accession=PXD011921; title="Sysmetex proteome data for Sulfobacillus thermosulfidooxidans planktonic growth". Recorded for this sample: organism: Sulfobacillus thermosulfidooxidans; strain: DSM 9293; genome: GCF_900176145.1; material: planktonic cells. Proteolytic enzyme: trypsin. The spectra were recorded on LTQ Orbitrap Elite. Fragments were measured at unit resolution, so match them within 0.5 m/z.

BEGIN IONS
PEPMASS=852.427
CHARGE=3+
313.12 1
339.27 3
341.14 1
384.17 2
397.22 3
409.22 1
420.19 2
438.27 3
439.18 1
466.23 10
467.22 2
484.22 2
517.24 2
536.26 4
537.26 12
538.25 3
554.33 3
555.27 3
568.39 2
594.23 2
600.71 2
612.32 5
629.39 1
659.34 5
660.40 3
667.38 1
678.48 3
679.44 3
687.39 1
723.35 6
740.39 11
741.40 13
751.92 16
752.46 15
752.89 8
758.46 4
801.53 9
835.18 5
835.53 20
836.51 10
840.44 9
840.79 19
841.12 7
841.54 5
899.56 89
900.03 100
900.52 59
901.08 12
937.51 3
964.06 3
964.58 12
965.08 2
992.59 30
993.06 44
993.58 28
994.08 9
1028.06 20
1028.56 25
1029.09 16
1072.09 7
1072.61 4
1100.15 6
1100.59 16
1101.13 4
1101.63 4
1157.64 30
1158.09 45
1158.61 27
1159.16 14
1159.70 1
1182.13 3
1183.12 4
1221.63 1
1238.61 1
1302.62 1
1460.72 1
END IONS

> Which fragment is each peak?
740.39 y6; 751.92 y15^2; 801.53 y16^2 +V; 899.56 y18^2 +PV; 964.06 y19^2 +E; 992.59 y20^2 +G; 1028.06 y21^2 +A; 1100.15 y23^2 +GS; 1157.64 y24^2 +D; 758.46 b8; 1238.61 b14; 339.27 b3-H2O; 397.22 b4-NH3; 484.22 b5-NH3; 554.33 b6-H2O; 612.32 b7-NH3; 741.40 b8-NH3; 937.51 b10-NH3; 1182.13 b25-H2O^2

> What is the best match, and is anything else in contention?
QIDGSAGEPVVGGAPAVGRPAMAYER
ID confidence: firm, 99%

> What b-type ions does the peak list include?
b8 and b14.

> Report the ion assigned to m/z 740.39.
At m/z 740.39 the ion is y6, which denotes the last 6 residues (AMAYER), charge 1+.

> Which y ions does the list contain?
y6, y15, y16, y18, y19, y20, y21, y23 and y24.